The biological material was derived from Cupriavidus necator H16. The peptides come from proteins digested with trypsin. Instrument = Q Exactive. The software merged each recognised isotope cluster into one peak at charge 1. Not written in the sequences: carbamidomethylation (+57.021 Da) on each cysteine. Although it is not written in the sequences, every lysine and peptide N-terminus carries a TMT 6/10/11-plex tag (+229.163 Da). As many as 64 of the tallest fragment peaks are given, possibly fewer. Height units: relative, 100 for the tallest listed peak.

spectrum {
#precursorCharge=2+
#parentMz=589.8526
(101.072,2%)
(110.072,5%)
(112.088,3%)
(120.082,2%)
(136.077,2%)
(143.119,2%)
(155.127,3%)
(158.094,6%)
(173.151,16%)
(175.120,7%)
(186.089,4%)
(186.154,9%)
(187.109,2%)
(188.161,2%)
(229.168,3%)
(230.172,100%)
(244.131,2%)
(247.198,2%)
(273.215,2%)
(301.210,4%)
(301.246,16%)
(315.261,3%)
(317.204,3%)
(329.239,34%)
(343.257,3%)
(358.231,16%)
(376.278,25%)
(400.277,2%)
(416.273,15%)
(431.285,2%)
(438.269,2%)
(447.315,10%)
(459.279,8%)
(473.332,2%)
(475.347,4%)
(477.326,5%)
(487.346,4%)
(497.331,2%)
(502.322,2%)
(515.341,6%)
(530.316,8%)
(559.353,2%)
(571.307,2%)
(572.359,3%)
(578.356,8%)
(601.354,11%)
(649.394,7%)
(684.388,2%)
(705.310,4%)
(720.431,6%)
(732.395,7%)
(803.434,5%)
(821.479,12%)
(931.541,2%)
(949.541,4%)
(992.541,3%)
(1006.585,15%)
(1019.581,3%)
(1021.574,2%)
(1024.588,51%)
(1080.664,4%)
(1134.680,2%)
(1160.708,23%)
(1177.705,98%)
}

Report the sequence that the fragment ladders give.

The neutral mass is 1177.691 Da for the 2+ precursor at m/z 589.8526.

y ladder, starting at 19.018 for water plus a proton, read from the C-terminus:
y1 376.278: +357.260 = K(+229.16)
y2 447.315: +71.037 = A
y3 578.356: +131.041 = M
y4 649.394: +71.038 = A
y5 720.431: +71.037 = A
y6 821.479: +101.048 = T
How far from the last y ion to MH+? 357.22 = Q with the terminal +229.16

With a proton (1.007) as the starting point, the b ladder from the N-terminus reads:
b1 358.231: +357.224 = Q with the terminal +229.16
b2 459.279: +101.048 = T
b3 530.316: +71.037 = A
b4 601.354: +71.038 = A
b5 732.395: +131.041 = M
b6 803.434: +71.039 = A
Step from the final b ion to the whole peptide (MH+ - H2O): 357.25 = K(+229.16)

Record: peptide QTAAMAK, matched; mass 1177.689 Da, calculated.

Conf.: 0.99
Ions assigned:
101.072  immonium Q
230.172  whole tag
244.131  TAA internal
358.231  b1
376.278  y1
431.285  a2
447.315  y2
459.279  b2
502.322  a3
530.316  b3
578.356  y3
601.354  b4
649.394  y4
720.431  y5
732.395  b5
803.434  b6
821.479  y6